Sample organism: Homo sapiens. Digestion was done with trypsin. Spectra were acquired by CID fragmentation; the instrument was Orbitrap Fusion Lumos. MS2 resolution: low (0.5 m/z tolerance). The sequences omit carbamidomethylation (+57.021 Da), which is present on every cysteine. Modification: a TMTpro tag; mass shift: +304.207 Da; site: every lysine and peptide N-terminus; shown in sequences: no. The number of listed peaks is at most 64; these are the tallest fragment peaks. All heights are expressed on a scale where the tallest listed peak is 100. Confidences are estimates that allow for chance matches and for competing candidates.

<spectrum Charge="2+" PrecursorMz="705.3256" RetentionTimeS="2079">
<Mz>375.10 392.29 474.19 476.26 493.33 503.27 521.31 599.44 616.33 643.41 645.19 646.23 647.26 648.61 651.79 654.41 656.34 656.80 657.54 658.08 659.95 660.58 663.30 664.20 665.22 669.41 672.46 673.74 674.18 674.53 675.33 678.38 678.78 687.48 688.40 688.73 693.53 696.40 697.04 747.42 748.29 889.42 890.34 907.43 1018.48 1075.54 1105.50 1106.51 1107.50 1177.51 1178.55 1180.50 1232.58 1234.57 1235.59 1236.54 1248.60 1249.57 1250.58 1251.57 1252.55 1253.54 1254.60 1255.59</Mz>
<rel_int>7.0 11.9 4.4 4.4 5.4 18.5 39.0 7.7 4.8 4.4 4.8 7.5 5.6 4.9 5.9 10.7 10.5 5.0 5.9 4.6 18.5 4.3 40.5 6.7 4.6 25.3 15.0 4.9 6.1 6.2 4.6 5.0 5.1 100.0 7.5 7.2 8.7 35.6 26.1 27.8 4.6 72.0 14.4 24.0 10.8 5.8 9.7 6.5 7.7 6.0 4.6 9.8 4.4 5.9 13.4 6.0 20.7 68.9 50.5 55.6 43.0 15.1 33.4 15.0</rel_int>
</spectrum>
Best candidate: SEPECPACR
Estimated confidence: 0.99
Formula: C50[13C]7H93N15[15N]2O20S2; Matched intensity: 33%; Bonds covered: 6 of 8; From protein: RNA-binding protein MEX3D (MEX3D, Q86XN8); Measured neutral mass: 1408.637 Da
Assignments: 663.30 y5; 889.42 y7; 1018.48 y8; 392.29 b1; 521.31 b2; 747.42 b4; 907.43 b5; 1075.54 b7; 1235.59 b8; 646.23 y5-17; 493.33 a2; 503.27 y4 or b2-18; 696.40 parent-18^2; 664.20 y5 M+1; 748.29 b4 M+1; 890.34 y7 M+1; 1236.54 b8 M+1